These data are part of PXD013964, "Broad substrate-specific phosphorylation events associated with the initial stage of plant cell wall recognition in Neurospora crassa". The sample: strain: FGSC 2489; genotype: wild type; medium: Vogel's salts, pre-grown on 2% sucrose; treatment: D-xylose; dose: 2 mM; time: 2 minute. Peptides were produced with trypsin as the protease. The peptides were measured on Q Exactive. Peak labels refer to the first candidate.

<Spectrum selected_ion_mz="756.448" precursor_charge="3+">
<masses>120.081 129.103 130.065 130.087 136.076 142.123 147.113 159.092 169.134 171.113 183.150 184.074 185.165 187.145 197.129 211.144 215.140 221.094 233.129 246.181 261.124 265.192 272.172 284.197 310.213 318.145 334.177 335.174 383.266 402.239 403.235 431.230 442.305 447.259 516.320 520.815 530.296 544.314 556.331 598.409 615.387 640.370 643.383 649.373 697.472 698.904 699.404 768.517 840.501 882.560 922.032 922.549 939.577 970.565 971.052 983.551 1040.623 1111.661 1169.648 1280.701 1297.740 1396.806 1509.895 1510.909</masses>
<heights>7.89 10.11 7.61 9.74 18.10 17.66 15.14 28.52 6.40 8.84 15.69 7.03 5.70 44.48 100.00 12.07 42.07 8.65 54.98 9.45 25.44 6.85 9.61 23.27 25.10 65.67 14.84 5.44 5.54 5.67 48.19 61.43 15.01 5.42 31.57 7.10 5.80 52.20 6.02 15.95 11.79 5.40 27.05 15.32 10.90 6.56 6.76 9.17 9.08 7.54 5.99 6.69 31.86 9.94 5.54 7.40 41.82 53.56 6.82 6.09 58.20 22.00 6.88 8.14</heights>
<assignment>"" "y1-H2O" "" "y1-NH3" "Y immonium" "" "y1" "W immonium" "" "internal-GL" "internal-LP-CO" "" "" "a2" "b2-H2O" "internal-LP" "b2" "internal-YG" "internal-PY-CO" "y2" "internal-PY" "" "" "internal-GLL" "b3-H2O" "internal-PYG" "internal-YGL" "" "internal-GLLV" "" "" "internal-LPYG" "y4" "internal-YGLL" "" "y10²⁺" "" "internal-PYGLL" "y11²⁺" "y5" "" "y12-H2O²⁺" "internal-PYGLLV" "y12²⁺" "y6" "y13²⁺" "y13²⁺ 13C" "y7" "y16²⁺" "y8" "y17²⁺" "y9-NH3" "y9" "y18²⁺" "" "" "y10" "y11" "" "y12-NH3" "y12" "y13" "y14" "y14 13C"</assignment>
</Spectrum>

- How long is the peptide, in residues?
  Peptide length = 21 residues.

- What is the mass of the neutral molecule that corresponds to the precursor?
  Taking the proton mass 1.00728 off the m/z and then multiplying by 3 gives 2266.322 Da.

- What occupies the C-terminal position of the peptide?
  Lysine, K.

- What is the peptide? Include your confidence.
  ITLPYGLLVWATGNAVRPVVK
Reliability: 0.99